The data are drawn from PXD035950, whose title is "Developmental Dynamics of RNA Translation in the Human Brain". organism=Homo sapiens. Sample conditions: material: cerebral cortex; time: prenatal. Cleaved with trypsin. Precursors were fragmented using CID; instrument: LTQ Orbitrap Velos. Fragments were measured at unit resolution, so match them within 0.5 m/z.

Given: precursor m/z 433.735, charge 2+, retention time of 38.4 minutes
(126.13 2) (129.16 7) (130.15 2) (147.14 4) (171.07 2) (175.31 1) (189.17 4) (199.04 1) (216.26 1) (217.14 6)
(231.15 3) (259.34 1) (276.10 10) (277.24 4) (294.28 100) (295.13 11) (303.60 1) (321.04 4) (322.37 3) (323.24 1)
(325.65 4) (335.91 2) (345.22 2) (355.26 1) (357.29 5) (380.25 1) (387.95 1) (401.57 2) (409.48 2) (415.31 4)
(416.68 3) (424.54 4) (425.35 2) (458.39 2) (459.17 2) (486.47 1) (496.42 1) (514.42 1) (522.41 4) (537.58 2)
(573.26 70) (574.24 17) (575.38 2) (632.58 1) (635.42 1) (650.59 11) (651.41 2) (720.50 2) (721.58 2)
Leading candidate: SEKLDFK
Match probability: 0.70
Competing matches: none of these (prob. 0.30)
Peaks accounted for: 294.28: y2, 573.26: b5, 574.24: b5 isotope, 650.59: y5, 276.10: y2-H2O, 129.16: y1-H2O, 217.14: b2, 325.65: y5^2, 147.14: y1, 189.17: a2, 522.41: y4, 345.22: b3, 720.50: b6, 651.41: y5 isotope